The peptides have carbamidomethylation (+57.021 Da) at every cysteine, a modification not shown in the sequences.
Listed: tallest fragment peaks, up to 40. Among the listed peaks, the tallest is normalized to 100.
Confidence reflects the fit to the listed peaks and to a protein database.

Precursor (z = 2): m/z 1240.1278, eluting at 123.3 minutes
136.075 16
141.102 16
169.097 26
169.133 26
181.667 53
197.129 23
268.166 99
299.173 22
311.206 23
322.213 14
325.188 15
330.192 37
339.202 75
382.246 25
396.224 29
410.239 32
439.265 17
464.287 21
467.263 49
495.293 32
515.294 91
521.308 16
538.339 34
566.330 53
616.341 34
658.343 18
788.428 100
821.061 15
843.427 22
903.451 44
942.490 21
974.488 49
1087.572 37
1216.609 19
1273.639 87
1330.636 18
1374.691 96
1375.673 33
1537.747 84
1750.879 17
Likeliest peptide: APVAAGVYNVYTGELADTATPTAAR
Confidence: 0.99
Next best: none found
Mods: none
Elemental formula: C109H171N29O37
Monoisotopic mass: 2478.2391 Da
Precursor mass error: +0.8 ppm
Share of listed intensity explained: 81%
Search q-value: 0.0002
Order not shown by the fragments: A1-P2, T18-A19, P21-R25
Matched peaks: 136.075 (immonium Y); 141.102 (a2); 169.097 (b2); 169.133 (int PV-CO); 197.129 (int PV); 268.166 (b3); 299.173 (int VAAG); 311.206 (a4); 339.202 (b4); 382.246 (a5); 396.224 (int PVAAG); 410.239 (b5); 439.265 (a6); 467.263 (b6); 495.293 (int PVAAGV); 515.294 (y5); 566.330 (b7); 616.341 (y6); 788.428 (y8); 843.427 (b9); 903.451 (y9); 974.488 (y10); 1087.572 (y11); 1216.609 (y12); 1273.639 (y13); 1374.691 (y14); 1537.747 (y15); 1750.879 (y17)

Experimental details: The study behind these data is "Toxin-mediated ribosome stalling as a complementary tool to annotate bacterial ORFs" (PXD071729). The sample was prepared from Mycobacterium tuberculosis H37Rv. The peptides come from proteins digested with trypsin. Data were collected on Orbitrap Eclipse.